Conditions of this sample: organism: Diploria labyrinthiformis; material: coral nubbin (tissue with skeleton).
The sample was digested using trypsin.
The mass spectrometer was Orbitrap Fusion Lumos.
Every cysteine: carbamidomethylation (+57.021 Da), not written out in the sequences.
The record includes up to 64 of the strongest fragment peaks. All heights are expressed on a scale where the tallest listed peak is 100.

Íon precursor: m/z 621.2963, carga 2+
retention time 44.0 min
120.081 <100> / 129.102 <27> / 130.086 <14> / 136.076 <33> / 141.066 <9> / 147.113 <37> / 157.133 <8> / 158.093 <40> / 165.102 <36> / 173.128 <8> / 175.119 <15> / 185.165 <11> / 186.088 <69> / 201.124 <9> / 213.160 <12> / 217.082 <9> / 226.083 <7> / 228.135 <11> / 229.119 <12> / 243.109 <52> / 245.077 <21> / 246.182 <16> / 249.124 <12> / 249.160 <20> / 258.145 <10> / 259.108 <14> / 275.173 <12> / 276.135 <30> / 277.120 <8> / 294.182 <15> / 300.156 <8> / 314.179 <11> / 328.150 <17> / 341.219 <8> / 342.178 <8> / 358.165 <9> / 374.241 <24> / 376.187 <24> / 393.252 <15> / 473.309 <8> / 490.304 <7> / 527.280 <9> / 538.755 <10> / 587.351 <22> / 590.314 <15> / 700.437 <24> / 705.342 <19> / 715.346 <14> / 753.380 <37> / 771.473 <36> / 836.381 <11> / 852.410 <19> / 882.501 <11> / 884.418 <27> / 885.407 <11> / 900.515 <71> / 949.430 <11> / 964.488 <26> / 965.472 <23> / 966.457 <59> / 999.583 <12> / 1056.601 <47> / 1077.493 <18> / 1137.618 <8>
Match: EDIMGSEAYVK
Estimated confidence: 90%
Mods: none; Elemental formula: C53H84N12O20S; Calculated monoisotopic mass: 1240.5646 Da; Mass error: +10.9 ppm; Explained intensity: 17%; Bonds covered: 5 of 10
Ion assignments:
- y1-18, 129.10
- y1-17, 130.09
- immonium Y, 136.08
- y1, 147.11
- a2, 217.08
- b2, 245.08
- y2, 246.18
- b3, 358.17
- y7, 753.38
- y8, 884.42